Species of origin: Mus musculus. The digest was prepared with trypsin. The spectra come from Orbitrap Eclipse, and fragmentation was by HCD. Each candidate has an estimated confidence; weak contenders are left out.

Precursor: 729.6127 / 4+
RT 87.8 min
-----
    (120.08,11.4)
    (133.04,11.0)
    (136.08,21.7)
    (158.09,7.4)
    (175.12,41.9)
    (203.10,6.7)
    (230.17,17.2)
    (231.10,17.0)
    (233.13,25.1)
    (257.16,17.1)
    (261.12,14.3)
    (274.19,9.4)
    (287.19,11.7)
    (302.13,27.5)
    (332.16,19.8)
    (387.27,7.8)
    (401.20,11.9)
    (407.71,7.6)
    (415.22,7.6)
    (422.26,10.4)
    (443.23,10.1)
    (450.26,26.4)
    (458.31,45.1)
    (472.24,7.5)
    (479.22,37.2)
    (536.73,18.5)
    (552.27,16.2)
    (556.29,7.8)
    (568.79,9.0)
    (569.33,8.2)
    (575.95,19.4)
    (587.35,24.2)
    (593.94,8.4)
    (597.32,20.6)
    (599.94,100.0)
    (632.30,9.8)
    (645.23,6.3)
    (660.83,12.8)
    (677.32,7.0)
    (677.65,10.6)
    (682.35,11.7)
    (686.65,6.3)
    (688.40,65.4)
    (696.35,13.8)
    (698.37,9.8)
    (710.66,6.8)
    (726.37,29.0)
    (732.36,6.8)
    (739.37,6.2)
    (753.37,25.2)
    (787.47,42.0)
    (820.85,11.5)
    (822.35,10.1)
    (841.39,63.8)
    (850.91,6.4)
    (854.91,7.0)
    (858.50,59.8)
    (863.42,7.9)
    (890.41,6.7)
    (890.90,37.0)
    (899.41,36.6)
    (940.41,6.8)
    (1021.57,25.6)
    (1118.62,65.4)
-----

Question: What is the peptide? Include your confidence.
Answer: [+229.1629]-GYFEDRRPSANC[+57.0215]DPYAVTEAIVR, probability 99%

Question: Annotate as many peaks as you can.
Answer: 599.94 (b_13^3), 688.40 (y_6), 1118.62 (y_10), 841.39 (b_5), 858.50 (y_8), 458.31 (y_4), 787.47 (y_7), 175.12 (y_1), 890.90 (b_13-17^2), 899.41 (b_13^2), 726.37 (b_4), 302.13 (int(TEA)), 450.26 (b_2), 1021.57 (y_9), 753.37 (b_11-17^2), 233.13 (int(PY-28)), 587.35 (y_5), 136.08 (Y immonium), 597.32 (b_3), 332.16 (int(PYA)), 230.17 (cleaved tag), 257.16 (y_2-17), 231.10 (int(TE)), 261.12 (int(PY)), 696.35 (b_10-17^2), 660.83 (b_9-17^2), 401.20 (int(AVTE)), 287.19 (b_1), 120.08 (F immonium), 133.04 (C(cam) immonium), 422.26 (a_2), 698.37 (a_4), 632.30 (b_14^3), 274.19 (y_2), 568.79 (b_7-17^2), 569.33 (a_3), 387.27 (y_3), 415.22 (int(TEAI)), 158.09 (y_1-17), 890.41 (b_13-18^2), 203.10 (int(TE-28)), 686.65 (b_15^3), 645.23 (int(PSANC[+57.0215]D))

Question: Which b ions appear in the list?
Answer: b1, b2, b3, b4, b5, b13, b14 and b15.